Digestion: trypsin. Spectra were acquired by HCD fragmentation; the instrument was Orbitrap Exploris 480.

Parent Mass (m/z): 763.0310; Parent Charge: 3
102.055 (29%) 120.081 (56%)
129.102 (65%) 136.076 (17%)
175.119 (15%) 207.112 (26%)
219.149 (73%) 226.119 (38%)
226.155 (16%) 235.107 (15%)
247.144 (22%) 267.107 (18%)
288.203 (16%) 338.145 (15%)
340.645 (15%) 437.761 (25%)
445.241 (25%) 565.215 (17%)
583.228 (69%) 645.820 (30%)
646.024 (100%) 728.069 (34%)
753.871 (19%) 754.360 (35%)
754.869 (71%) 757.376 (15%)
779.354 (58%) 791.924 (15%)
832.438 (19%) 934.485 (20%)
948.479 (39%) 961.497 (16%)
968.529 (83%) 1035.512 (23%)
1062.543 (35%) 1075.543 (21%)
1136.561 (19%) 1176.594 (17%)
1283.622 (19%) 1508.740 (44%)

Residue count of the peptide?
Peptide length = 20 residues.

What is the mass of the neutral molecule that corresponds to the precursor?
2286.071 Da, from (m/z − 1.00728) × 3.

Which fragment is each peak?
y4 = 445.241, y8 = 948.479, y9 +S = 1035.512, y10 +T = 1136.561, y11 +F = 1283.622, y13 +PQ = 1508.740, y13++ = 754.869, b2 +EH = 267.107, b3 +A = 338.145, b5 +MN = 583.228, b6++ +P = 340.645, b7 +V = 779.354, y1-H2O = 129.102, b5-H2O = 565.215, a1 = 102.055, internal PQ = 226.119, internal KP = 226.155, imm(F) = 120.081, imm(Y) = 136.076

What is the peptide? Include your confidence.
EHAMNPVPQFTSPDYKPSNK
Match probability: 0.99

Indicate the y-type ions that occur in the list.
y4, y8, y9, y10, y11 and y13.

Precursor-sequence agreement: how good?
Since the calculated m/z is 763.0319, the error works out to -1.2 ppm.

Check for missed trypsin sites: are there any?
Zero missed sites.